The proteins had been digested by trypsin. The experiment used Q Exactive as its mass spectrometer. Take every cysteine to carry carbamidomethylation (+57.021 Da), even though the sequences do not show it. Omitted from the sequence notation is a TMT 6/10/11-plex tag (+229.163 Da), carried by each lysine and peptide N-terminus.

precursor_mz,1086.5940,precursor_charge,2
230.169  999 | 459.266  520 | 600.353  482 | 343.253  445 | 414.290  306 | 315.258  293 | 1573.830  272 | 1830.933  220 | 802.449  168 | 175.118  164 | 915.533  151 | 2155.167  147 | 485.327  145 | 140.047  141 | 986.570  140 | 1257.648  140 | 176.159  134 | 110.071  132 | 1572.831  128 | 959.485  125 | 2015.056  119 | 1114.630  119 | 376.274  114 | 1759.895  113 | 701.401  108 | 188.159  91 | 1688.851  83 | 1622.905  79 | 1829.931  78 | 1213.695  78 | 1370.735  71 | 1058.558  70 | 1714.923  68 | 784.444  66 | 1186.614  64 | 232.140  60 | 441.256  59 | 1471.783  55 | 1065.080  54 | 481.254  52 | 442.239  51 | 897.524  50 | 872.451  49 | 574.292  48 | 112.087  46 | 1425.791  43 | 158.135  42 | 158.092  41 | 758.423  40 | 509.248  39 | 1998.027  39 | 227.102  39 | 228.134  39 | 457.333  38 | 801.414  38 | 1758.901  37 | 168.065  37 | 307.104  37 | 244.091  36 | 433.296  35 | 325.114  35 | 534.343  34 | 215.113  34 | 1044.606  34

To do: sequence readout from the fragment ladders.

The precursor ion (m/z 1086.5940, charge 2+) has a neutral mass of 2171.173 Da.

Start at 19.018 (water plus a proton) and follow the y series from the C-terminus:
y1 175.118: +156.100 = R
y2 232.140: +57.022 = G
y4 459.266: +227.126 = tentatively A + R, or L/I + N, or Q + V, order unknown
y5 574.292: +115.026 = D
y7 801.414: +227.122 = tentatively A + R, or L/I + N, or Q + V, order unknown
y8 872.451: +71.037 = A
y9 959.485: +87.034 = S
y10 1058.558: +99.073 = V
y11 1186.614: +128.056 = Q
y12 1257.648: +71.034 = A
y13 1370.735: +113.087 = L/I
y14 1471.783: +101.048 = T
y15 1572.831: +101.048 = T
y ion 1758.901: +186.070 = tentatively W, or A + D, or E + G, order unknown
y ion 1829.931: +71.030 = A
Between the last y ion and the whole peptide (MH+): 342.25 = L/I with the terminal +229.16

Here is the b series, read from the N-terminus and starting from a proton (1.007):
b1 343.253: +342.246 = L/I with the terminal +229.16
b2 414.290: +71.037 = A
b3 485.327: +71.037 = A
b4 600.353: +115.026 = D
b5 701.401: +101.048 = T
b6 802.449: +101.048 = T
b7 915.533: +113.084 = L/I
b8 986.570: +71.037 = A
b9 1114.630: +128.060 = Q
b10 1213.695: +99.065 = V

So far the sequence reads LAADTTLAQVSA(227.122 Da)D(227.126 Da)GR, with masses in place of the unread parts. Read L as L or I.

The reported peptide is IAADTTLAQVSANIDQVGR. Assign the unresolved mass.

Gap 227.122 -> NI (227.127)
Gap 227.126 -> QV (227.127)
Its calculated mass is 2171.175 Da, and the precursor gives 2171.173.

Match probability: 0.99
Peak labels: 112.087 immonium R-NH3, 158.092 y1-NH3, 175.118 y1, 215.113 y2-NH3, 228.134 internal-QV, 230.169 tag ion, 232.140 y2, 244.091 internal-DQ, 315.258 a1, 343.253 b1, 414.290 b2, 441.256 y4-H2O, 442.239 y4-NH3, 457.333 a3, 459.266 y4, 485.327 b3, 574.292 y5, 600.353 b4, 701.401 b5, 784.444 b6-H2O, 801.414 y7, 802.449 b6, 872.451 y8, 897.524 b7-H2O, 915.533 b7, 959.485 y9, 986.570 b8, 1058.558 y10, 1114.630 b9, 1186.614 y11, 1213.695 b10, 1257.648 y12, 1370.735 y13, 1471.783 y14, 1572.831 y15, 1758.901 y17, 1829.931 y18